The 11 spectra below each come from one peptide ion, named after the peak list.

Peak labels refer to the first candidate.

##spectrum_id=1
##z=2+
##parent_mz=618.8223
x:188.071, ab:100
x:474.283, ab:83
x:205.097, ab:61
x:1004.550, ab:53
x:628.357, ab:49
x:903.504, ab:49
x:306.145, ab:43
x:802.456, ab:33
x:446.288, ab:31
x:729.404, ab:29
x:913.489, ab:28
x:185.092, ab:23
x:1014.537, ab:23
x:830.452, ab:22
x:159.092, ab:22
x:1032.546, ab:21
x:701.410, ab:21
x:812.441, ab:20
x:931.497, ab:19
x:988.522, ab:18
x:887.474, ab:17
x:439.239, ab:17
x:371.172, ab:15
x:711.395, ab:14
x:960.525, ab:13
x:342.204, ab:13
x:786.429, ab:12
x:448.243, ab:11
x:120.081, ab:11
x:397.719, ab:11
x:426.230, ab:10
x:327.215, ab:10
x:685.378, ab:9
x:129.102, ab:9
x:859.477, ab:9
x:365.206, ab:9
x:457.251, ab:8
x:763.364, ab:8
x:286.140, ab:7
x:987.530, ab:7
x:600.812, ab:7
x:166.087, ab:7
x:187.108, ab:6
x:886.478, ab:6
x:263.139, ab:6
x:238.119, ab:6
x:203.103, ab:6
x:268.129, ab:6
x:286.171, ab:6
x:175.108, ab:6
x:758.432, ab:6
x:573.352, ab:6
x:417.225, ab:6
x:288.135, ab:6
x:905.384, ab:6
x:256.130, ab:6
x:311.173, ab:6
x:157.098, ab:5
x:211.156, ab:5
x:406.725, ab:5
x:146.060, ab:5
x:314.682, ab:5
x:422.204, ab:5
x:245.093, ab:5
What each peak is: 474.283 is b4, 205.097 is y1, 1004.550 is a10, 628.357 is b6, 903.504 is a9, 306.145 is y2, 802.456 is a8, 446.288 is a4, 729.404 is b7, 913.489 is b9-H2O, 185.092 is internal TT-H2O, 1014.537 is b10-H2O, 830.452 is b8, 159.092 is immonium W, 1032.546 is b10, 701.410 is a7, 812.441 is b8-H2O, 931.497 is b9, 711.395 is b7-H2O, 120.081 is immonium F, 327.215 is b3, 365.206 is b7++, 763.364 is y7, 238.119 is internal PGT-H2O, 203.103 is internal TT, 286.171 is b5++, 175.108 is internal TT-CO, 288.135 is y2-H2O, 256.130 is internal PGT, 406.725 is b8-H2O++, 314.682 is b6++
Peptide: RVAFPGTTTTW
ID confidence: 99%

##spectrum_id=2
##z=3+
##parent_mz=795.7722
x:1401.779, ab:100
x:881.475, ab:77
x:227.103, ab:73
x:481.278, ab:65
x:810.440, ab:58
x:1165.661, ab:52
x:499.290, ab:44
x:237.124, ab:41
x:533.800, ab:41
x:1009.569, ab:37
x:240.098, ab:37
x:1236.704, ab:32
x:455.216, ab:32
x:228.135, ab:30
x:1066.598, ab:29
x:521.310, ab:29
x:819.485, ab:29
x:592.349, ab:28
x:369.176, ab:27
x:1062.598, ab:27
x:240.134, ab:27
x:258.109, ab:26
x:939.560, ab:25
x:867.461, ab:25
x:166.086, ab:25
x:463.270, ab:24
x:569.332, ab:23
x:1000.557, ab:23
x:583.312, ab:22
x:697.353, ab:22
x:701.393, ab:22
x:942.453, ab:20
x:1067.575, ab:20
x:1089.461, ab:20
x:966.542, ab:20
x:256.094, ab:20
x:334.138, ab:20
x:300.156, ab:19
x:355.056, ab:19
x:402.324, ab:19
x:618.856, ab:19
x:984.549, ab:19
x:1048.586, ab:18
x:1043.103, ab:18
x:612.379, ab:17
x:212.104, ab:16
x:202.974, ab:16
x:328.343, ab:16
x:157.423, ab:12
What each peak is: 1401.779 is y13, 227.103 is internal PE, 481.278 is b4-H2O, 499.290 is b4, 237.124 is y2, 240.098 is b2-H2O, 455.216 is internal PELN(+0.98), 228.135 is internal NI, 1066.598 is b20-NH3++, 521.310 is y5, 819.485 is y8, 592.349 is y6, 369.176 is b3-NH3, 1062.598 is y10, 258.109 is b2, 867.461 is b8-H2O, 166.086 is y1, 1000.557 is y19++, 583.312 is internal PELN(+0.98)K, 697.353 is internal PELN(+0.98)KN, 701.393 is y13++, 300.156 is internal IDA, 984.549 is b9, 612.379 is b5
Peptide: EQKLIDASVPELN(+0.98)KNIAKGVAF
ID confidence: 90%
Other contenders: EQKLIDASVPELNKN(+0.98)IAKGVAF, 10%

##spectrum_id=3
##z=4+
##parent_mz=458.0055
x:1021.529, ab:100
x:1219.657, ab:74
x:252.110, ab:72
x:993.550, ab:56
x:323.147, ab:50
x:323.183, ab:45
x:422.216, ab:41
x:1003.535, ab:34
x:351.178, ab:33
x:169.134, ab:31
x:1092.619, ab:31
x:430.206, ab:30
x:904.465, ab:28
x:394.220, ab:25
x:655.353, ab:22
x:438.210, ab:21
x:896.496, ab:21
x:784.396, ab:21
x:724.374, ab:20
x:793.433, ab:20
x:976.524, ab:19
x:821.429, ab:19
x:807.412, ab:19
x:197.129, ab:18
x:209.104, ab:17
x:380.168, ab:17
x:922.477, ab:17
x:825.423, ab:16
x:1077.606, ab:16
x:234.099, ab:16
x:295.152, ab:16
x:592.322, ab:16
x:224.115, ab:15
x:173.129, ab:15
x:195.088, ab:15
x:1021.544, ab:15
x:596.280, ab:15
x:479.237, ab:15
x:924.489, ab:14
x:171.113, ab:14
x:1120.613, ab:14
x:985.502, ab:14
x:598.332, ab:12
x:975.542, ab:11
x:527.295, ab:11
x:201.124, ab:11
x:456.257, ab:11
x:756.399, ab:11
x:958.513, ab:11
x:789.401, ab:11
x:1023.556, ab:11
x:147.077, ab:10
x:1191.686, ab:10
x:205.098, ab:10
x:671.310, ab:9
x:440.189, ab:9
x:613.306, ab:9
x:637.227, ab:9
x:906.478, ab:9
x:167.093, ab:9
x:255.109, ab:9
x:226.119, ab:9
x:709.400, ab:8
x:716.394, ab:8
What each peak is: 323.183 is b3, 1092.619 is a11, 438.210 is b4, 896.496 is a9, 724.374 is b7, 807.412 is b8-H2O, 825.423 is b8, 596.280 is b6, 924.489 is b9, 171.113 is y2-H2O, 1120.613 is b11, 1023.556 is b10, 906.478 is b9-H2O, 709.400 is y8
Peptide: KGHDASKTVVPVVGGHAGI
ID confidence: 99%

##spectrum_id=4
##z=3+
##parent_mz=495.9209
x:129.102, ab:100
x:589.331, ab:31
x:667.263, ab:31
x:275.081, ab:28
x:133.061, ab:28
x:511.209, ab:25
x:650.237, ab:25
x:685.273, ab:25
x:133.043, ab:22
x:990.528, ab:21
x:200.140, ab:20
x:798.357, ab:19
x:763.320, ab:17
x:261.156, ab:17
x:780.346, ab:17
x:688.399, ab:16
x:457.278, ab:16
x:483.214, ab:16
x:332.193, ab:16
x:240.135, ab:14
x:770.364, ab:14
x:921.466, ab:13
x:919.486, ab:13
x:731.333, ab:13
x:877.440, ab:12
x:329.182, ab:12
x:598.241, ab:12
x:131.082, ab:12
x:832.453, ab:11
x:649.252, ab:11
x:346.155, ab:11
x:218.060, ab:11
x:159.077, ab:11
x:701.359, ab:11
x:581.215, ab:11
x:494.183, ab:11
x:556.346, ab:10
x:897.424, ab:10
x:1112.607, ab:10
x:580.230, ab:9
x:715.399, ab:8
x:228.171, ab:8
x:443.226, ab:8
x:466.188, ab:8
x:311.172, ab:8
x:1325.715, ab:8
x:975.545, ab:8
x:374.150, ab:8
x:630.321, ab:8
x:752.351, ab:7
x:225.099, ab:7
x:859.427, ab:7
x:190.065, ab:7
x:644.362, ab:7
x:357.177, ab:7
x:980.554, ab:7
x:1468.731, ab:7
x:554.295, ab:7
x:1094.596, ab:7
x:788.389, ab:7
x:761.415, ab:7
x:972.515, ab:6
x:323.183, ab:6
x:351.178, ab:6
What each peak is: 589.331 is y5, 667.263 is b7-H2O, 275.081 is b3, 133.061 is y1, 511.209 is b5, 685.273 is b7, 133.043 is a1, 200.140 is internal AK, 798.357 is b8, 261.156 is y2, 780.346 is b8-H2O, 688.399 is y6, 457.278 is internal KEAK, 483.214 is a5, 332.193 is y3, 770.364 is a8, 329.182 is internal KEA, 598.241 is b6, 131.082 is y2++, 346.155 is a4, 218.060 is b2, 897.424 is b9, 1112.607 is y10, 580.230 is b6-H2O, 228.171 is internal VK, 443.226 is y4-H2O, 311.172 is internal KEA-H2O, 1325.715 is y13, 975.545 is y9, 374.150 is b4, 225.099 is internal HS, 190.065 is a2, 1094.596 is y10-H2O, 351.178 is internal GGVH
Peptide: C(+57.02)GGVHSSIVKEAKN
ID confidence: 99%

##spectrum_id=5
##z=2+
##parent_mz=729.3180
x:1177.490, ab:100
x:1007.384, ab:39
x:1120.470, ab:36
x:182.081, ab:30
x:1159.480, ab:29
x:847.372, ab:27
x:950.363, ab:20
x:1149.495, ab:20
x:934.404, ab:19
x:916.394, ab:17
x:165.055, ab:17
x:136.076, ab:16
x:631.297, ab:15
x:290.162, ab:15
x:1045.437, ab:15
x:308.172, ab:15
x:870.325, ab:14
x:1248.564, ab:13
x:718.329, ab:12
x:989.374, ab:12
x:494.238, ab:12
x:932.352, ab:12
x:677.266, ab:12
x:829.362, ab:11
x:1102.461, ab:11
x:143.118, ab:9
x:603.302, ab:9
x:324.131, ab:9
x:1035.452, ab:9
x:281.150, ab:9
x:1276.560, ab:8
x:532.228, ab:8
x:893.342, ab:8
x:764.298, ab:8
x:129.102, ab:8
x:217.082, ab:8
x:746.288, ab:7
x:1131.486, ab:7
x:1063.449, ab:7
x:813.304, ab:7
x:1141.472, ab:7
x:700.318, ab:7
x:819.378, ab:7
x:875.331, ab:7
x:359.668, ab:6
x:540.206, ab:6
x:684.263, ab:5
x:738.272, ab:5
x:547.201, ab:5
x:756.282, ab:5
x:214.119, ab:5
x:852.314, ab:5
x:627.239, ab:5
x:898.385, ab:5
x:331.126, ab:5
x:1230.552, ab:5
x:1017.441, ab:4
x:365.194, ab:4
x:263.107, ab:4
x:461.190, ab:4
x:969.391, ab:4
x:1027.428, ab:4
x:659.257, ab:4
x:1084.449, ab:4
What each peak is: 1177.490 is b12, 1120.470 is b11, 182.081 is y1, 1159.480 is b12-H2O, 847.372 is b8, 1149.495 is a12, 934.404 is b9, 916.394 is b9-H2O, 136.076 is immonium Y, 631.297 is b6, 290.162 is b3-H2O, 1045.437 is b10-H2O, 308.172 is b3, 1248.564 is a13, 718.329 is b7, 494.238 is b5, 829.362 is b8-H2O, 1102.461 is b11-H2O, 143.118 is a2, 603.302 is a6, 324.131 is internal HGE, 1035.452 is a10, 281.150 is y2, 1276.560 is b13, 532.228 is b10++, 217.082 is internal SE, 1063.449 is b10, 700.318 is b7-H2O, 819.378 is a8, 359.668 is b7++, 214.119 is internal GGV, 331.126 is internal SEGG, 365.194 is b4, 461.190 is internal HGEH
Peptide: GIHGEHSESEGGVY
ID confidence: 99%

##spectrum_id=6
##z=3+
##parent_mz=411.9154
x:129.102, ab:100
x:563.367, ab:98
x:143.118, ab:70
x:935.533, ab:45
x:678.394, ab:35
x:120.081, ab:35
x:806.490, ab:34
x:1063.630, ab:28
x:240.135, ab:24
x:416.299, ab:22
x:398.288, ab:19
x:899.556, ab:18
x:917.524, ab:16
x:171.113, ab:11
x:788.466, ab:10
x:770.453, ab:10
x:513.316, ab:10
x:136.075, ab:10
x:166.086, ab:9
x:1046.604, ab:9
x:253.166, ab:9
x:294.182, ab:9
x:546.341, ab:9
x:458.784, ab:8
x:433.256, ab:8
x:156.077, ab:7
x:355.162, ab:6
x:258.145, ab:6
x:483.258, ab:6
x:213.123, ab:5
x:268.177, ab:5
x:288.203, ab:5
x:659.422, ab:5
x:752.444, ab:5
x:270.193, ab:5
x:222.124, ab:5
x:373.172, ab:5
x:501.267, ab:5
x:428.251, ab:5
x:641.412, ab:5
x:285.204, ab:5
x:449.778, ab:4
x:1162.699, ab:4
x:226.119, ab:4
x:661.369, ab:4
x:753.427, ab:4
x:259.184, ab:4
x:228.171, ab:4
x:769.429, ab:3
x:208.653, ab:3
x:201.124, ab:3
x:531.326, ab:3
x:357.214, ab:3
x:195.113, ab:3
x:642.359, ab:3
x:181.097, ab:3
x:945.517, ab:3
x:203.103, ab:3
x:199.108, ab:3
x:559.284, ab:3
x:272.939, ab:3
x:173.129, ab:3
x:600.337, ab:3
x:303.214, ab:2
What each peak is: 563.367 is y4, 143.118 is a2, 935.533 is y7, 678.394 is y5, 120.081 is immonium F, 806.490 is y6, 1063.630 is y8, 240.135 is internal KE-H2O, 398.288 is internal IRK, 917.524 is y7-H2O, 171.113 is b2, 513.316 is internal KDIR, 166.086 is y1, 1046.604 is y8-NH3, 294.182 is y2, 546.341 is y4-NH3, 433.256 is y3-NH3, 355.162 is internal EKD-H2O, 258.145 is internal KE, 270.193 is internal IR, 373.172 is internal EKD, 501.267 is internal KEKD, 428.251 is b4, 285.204 is internal RK, 1162.699 is y9, 661.369 is y5-NH3, 228.171 is internal VK, 357.214 is internal VKE
Peptide: AVKEKDIRKF
ID confidence: 99%

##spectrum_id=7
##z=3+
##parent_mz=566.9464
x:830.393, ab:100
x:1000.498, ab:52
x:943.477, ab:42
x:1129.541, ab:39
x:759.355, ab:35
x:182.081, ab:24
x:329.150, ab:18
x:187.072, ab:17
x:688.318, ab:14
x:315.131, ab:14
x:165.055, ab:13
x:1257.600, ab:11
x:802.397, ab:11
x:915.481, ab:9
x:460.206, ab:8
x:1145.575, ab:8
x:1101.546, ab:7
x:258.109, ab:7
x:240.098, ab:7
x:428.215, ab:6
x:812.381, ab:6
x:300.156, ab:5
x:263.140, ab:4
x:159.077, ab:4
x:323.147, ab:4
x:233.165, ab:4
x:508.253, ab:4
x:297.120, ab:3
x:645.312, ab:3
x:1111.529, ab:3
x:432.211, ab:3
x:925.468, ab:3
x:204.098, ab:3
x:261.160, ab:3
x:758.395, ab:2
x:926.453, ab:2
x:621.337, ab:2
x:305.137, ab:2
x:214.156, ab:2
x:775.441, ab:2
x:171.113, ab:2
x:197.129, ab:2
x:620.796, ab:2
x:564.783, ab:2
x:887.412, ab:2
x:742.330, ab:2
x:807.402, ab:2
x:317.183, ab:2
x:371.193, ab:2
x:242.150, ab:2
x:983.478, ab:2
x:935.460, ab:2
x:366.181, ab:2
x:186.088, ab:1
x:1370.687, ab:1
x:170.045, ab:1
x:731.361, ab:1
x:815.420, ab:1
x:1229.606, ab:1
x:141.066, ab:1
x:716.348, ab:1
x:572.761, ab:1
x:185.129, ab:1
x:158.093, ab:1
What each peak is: 830.393 is b8, 1000.498 is b10, 943.477 is b9, 1129.541 is b11, 759.355 is b7, 182.081 is y1, 329.150 is y2, 187.072 is internal DA, 688.318 is b6, 315.131 is internal GEQ, 1257.600 is b12, 802.397 is a8, 915.481 is a9, 460.206 is b4, 1101.546 is a11, 258.109 is internal EQ, 240.098 is internal EQ-H2O, 428.215 is internal LGEQ, 812.381 is b8-H2O, 300.156 is internal LDA, 159.077 is internal DA-CO, 323.147 is b3, 233.165 is internal LF-CO, 297.120 is internal GEQ-H2O, 1111.529 is b11-H2O, 432.211 is a4, 925.468 is b9-H2O, 261.160 is internal LF, 926.453 is b9-NH3, 305.137 is b3-H2O, 214.156 is internal QL-CO, 171.113 is internal LG, 620.796 is b12-NH3++, 742.330 is b7-NH3, 371.193 is internal EQL, 242.150 is internal QL, 983.478 is b10-NH3, 186.088 is b2, 1370.687 is b13, 731.361 is a7, 1229.606 is a12, 185.129 is internal AL, 158.093 is a2
Peptide: NAHHLDAALGEQLFY
ID confidence: 90%

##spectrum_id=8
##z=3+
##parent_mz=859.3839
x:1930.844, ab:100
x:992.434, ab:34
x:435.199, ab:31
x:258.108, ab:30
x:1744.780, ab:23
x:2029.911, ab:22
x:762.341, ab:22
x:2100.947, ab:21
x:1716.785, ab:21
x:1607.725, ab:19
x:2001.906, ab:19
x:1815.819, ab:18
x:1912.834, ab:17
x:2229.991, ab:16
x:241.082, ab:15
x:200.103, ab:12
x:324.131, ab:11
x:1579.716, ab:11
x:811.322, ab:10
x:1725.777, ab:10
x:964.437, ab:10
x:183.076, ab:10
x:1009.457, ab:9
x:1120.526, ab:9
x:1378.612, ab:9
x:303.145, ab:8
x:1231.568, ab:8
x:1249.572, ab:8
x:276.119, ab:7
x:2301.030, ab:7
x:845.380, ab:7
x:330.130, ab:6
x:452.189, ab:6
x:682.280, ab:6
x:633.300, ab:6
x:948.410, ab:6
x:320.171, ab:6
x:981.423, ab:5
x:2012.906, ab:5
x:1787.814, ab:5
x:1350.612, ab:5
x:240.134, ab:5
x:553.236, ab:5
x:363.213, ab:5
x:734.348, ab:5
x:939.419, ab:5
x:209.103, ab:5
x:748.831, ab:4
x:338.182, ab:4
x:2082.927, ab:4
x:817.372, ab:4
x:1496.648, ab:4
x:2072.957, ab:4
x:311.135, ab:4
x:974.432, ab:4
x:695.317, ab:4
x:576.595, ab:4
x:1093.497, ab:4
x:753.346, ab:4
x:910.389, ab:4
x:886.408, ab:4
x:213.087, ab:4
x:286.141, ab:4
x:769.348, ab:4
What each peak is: 1930.844 is b17, 992.434 is b8, 435.199 is b3, 258.108 is y2-H2O, 1744.780 is b15, 2029.911 is b18, 762.341 is b6, 2100.947 is b19, 1716.785 is a15, 1607.725 is b14, 2001.906 is a18, 1815.819 is b16, 1912.834 is b17-H2O, 2229.991 is b20, 200.103 is internal AQ, 324.131 is internal HAD, 1579.716 is a14, 964.437 is a8, 1120.526 is b9, 1378.612 is b11, 303.145 is b2-NH3, 1231.568 is b10-H2O, 1249.572 is b10, 276.119 is y2, 2301.030 is b21, 845.380 is b7-H2O, 330.130 is y3-NH3, 633.300 is b5, 320.171 is b2, 1787.814 is a16, 1350.612 is a11, 734.348 is a6, 209.103 is internal AH, 2082.927 is b19-H2O, 2072.957 is a19, 213.087 is internal DP, 286.141 is internal ADV
Peptide: YRDPTETEKEETGAHADVAEAQE
ID confidence: 99%

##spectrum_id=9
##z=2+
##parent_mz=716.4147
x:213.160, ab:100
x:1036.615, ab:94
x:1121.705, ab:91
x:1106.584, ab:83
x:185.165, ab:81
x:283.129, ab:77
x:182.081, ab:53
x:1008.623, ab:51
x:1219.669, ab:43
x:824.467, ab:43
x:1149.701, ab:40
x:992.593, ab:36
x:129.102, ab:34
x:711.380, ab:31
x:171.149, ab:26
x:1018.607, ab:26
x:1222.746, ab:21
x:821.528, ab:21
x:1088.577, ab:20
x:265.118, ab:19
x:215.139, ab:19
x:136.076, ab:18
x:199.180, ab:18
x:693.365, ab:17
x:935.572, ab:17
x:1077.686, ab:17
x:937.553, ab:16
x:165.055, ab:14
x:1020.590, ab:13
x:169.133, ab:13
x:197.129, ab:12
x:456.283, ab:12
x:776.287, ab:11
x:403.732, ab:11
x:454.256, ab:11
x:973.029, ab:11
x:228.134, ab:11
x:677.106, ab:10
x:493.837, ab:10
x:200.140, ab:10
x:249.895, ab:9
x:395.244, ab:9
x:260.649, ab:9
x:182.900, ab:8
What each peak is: 213.160 is b2, 1036.615 is b9, 1121.705 is a10, 1106.584 is y9, 185.165 is a2, 283.129 is y2, 182.081 is y1, 1008.623 is a9, 1219.669 is y10, 1149.701 is b10, 711.380 is internal PRIENT, 1018.607 is b9-H2O, 821.528 is b7, 1088.577 is y9-H2O, 265.118 is y2-H2O, 215.139 is internal TL, 136.076 is immonium Y, 935.572 is b8, 197.129 is internal TL-H2O
Peptide: VIIPRIENTLTY
ID confidence: 99%

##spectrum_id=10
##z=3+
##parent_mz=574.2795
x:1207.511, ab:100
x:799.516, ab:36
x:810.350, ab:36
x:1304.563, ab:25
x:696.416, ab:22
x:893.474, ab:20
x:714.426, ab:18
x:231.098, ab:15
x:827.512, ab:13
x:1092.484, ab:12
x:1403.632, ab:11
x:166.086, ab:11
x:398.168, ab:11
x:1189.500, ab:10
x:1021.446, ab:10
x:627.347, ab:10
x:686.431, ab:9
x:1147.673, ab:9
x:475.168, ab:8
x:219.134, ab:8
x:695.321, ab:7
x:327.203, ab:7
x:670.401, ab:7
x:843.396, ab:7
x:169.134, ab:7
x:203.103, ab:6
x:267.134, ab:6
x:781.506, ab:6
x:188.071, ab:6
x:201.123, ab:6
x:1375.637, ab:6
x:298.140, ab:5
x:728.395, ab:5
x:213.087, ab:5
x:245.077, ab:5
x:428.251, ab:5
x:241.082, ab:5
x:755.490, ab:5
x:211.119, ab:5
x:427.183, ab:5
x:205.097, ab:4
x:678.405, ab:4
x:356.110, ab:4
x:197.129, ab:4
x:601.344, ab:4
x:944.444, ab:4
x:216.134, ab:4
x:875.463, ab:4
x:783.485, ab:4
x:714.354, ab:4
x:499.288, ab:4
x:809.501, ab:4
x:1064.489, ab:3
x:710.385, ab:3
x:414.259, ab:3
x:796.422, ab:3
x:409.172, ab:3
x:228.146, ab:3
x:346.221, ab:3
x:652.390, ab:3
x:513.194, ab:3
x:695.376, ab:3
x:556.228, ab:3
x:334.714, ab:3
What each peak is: 1207.511 is b11, 810.350 is b7, 1304.563 is b12, 893.474 is y9-H2O, 1092.484 is b10, 1403.632 is b13, 398.168 is internal DPNA, 1189.500 is b11-H2O, 1021.446 is b9, 219.134 is y2, 695.321 is b6, 169.134 is internal PV-CO, 201.123 is y2-H2O, 1375.637 is a13, 213.087 is internal DP, 197.129 is internal PV, 1064.489 is a10, 796.422 is y8-H2O
Peptide: RSQEGHDPNADPVVVT
ID confidence: 99%

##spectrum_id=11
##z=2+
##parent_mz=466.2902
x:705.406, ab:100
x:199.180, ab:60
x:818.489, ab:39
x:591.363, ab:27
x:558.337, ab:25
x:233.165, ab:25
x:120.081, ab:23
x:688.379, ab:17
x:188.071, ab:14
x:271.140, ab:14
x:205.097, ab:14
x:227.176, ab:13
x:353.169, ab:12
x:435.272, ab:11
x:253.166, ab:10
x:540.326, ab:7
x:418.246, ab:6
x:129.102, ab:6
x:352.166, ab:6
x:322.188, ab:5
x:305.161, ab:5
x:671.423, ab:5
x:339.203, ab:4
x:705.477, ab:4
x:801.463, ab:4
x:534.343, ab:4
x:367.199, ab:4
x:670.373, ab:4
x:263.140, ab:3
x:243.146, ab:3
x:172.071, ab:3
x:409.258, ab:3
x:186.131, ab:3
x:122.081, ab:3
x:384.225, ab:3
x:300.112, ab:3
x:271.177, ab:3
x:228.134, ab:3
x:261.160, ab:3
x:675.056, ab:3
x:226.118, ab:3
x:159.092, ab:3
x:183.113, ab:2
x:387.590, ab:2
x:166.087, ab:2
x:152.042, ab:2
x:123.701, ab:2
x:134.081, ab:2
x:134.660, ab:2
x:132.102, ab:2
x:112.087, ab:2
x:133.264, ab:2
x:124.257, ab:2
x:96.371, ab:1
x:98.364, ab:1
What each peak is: 705.406 is y6, 199.180 is a2, 818.489 is y7, 591.363 is y5, 120.081 is immonium F, 688.379 is y6-NH3, 271.140 is internal NGV, 227.176 is b2, 435.272 is y3, 418.246 is y3-NH3, 322.188 is y2, 305.161 is y2-NH3, 801.463 is y7-NH3, 534.343 is y4, 172.071 is internal NG, 384.225 is internal LNGV, 228.134 is internal LN, 166.087 is y1, 112.087 is immonium R-NH3
Peptide: ILNGVIRF
ID confidence: 99%

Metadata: Taxon: Caenorhabditis elegans. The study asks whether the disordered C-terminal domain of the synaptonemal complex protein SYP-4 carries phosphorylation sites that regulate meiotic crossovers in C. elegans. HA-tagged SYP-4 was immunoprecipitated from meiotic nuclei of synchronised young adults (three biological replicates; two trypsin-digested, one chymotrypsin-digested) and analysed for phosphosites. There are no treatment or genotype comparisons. Enzymatic digestion was performed using chymotrypsin.